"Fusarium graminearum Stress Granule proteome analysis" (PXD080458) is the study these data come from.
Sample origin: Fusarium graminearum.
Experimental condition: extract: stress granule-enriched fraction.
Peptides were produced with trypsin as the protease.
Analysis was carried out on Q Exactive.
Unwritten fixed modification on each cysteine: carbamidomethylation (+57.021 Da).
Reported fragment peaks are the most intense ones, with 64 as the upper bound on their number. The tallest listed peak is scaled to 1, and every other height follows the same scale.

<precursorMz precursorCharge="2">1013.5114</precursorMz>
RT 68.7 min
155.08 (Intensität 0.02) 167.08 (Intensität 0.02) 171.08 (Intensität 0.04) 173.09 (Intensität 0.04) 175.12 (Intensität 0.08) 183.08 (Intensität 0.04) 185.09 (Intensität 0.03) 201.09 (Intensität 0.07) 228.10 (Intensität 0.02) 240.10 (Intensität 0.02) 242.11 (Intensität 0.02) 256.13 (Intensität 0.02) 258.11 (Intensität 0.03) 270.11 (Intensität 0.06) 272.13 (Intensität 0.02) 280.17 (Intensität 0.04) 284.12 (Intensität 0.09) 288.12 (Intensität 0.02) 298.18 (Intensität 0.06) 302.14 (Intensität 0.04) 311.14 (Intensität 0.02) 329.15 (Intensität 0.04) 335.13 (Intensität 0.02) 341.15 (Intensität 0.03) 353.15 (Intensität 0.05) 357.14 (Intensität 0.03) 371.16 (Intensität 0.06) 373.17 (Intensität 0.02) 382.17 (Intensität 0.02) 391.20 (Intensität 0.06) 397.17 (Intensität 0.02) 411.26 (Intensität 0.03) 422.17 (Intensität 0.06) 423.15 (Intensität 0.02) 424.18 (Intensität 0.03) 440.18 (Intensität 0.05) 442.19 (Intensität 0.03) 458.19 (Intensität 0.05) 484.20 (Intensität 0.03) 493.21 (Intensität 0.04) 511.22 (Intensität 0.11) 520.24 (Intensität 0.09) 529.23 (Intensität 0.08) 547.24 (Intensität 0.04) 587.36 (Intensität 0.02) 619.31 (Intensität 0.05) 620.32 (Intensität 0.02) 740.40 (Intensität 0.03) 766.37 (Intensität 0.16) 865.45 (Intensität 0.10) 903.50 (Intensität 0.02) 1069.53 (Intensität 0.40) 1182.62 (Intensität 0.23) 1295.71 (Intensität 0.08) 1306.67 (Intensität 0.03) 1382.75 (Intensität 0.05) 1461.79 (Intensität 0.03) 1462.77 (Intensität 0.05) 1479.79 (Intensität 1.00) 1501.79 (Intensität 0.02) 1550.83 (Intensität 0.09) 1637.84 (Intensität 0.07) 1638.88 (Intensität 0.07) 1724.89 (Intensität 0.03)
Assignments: 175.12 = y1 +R, 391.20 = y3 +TD, 520.24 = y4 +E, 619.31 = y5 +V, 766.37 = y6 +F, 865.45 = y7 +V, 1069.53 = y9 +GF, 1182.62 = y10 +L, 1295.71 = y11 +L, 1382.75 = y12 +S, 1479.79 = y13 +P, 740.40 = y13(2+), 1550.83 = y14 +A, 1724.89 = y16 +SS, 201.09 = b2 +EA, 302.14 = b3 +T, 547.24 = b6 +SSA, 1461.79 = y13-H2O, 1462.77 = y13-NH3, 183.08 = b2-H2O, 284.12 = b3-H2O, 371.16 = b4-H2O, 458.19 = b5-H2O, 529.23 = b6-H2O, 173.09 = a2, 167.08 = internal PS-H2O, 185.09 = internal PS, 256.13 = internal SAP, 280.17 = internal PSL-H2O, 298.18 = internal PSL, 411.26 = internal PSLL
Peptide: EATSSAPSLLGFVFVETDR - 99%
Elemental formula: C90H140N22O31
Monoisotopic mass: 2025.0055 Da
Precursor mass error: +1.4 ppm
Share of listed intensity explained: 74%
Bond coverage: 14 of 18
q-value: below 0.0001
Neutral mass: 2025.008 Da
Stretches of unproven order: E1-A2, G11-F12, T17-D18